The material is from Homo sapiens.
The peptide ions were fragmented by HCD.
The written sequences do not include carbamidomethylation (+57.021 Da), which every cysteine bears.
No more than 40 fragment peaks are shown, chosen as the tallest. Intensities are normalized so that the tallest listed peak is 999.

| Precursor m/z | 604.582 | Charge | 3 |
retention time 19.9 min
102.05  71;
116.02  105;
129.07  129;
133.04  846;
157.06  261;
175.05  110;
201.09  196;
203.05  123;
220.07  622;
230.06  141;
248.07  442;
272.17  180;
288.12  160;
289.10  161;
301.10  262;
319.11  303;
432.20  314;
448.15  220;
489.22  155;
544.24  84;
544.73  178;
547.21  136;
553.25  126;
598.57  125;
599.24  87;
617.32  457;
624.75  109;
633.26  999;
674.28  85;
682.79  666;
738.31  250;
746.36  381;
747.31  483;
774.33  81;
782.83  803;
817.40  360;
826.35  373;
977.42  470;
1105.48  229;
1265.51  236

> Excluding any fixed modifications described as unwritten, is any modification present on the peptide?
No, none to report.

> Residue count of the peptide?
The peptide is 15 residues long.

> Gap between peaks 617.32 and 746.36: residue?
The step is 129.04; glutamate (E) has residue mass 129.04 and matches it.

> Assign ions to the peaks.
{"272.17": "y(2)", "432.20": "y(3)", "617.32": "y(5)", "746.36": "y(6)", "817.40": "y(7)", "977.42": "y(8)", "489.22": "y(8)^2", "1105.48": "y(9)", "553.25": "y(9)^2", "1265.51": "y(10)", "633.26": "y(10)^2", "682.79": "y(11)^2", "747.31": "y(12)^2", "782.83": "y(13)^2", "826.35": "y(14)^2", "248.07": "b(2)", "319.11": "b(3)", "448.15": "b(4)", "547.21": "b(5)", "544.24": "y(9)-18^2", "544.73": "y(9)-17^2", "624.75": "y(10)-17^2", "674.28": "y(11)-17^2", "738.31": "y(12)-18^2", "774.33": "y(13)-17^2", "230.06": "b(2)-18", "301.10": "b(3)-18", "133.04": "a(1)", "220.07": "a(2)", "598.57": "p-18^3", "201.09": "int AE", "288.12": "int SAE", "289.10": "int CQ", "102.05": "E immonium"}

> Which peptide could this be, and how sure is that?
CSAEVCQCAEGKCPR
Conf.: 99%
Close rivals: none close

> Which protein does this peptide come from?
Complement C4-A (C4A, P0C0L4), residues 1583 to 1597 (shared; other genes: 1).

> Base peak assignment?
m/z 633.26 represents y(10)^2, namely the last 10 residues (CQCAEGKCPR), charge 2+.